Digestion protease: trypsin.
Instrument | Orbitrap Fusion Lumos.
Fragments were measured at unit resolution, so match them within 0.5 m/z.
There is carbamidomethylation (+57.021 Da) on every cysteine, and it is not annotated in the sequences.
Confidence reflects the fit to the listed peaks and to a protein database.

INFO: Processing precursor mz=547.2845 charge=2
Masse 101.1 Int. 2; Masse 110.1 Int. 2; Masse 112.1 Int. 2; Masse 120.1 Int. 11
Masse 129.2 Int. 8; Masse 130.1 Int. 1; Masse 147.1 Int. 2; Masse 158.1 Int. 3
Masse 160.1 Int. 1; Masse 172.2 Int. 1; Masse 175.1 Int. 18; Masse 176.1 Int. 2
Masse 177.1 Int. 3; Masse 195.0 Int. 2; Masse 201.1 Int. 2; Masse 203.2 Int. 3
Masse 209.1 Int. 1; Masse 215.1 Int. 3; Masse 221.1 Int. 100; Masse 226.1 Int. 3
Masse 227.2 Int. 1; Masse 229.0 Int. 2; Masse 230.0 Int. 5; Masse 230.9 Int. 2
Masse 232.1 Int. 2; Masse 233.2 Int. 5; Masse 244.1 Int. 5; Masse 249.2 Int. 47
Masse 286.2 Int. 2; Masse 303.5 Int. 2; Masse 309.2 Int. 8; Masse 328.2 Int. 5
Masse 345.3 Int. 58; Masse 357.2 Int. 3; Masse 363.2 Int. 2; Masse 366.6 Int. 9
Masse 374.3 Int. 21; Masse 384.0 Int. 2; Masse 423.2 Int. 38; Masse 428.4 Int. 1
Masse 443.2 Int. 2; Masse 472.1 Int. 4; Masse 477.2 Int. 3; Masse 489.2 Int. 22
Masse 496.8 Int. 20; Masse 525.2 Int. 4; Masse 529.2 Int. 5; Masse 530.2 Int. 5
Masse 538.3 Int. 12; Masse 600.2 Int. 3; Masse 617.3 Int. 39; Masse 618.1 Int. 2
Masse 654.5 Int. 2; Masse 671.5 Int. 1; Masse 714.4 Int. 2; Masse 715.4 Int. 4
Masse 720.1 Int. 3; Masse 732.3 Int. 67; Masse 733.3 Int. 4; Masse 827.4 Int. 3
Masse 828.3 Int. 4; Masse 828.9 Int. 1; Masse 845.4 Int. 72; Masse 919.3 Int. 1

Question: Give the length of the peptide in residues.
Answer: 9 residues.

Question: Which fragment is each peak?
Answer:
- 175.1: y1+
- 374.3: y3+
- 489.2: y4+
- 617.3: y5+
- 309.2: y5++
- 732.3: y6+
- 366.6: y6++
- 845.4: y7+
- 423.2: y7++
- 496.8: y8++
- 249.2: b2+
- 477.2: b4+
- 158.1: y1-NH3+
- 357.2: y3-NH3+
- 472.1: y4-NH3+
- 600.2: y5-NH3+
- 714.4: y6-H2O+
- 715.4: y6-NH3+
- 827.4: y7-H2O+
- 221.1: a2+
- 538.3: prec-H2O++
- 120.1: imm(F)
- 733.3: y6+ M+1

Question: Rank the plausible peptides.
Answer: TFLDKDAQR (99%)

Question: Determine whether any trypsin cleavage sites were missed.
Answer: The peptide has 1, after K5.

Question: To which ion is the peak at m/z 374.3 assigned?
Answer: The ion observed at m/z 374.3 is y3+. It represents the last 3 residues (AQR), charge 1+.

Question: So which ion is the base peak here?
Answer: Ion: a2+. m/z: 221.1. Corresponds to the first 2 residues (TF), charge 1+, minus CO.

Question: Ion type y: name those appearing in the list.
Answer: y1, y3, y4, y5, y6, y7 and y8.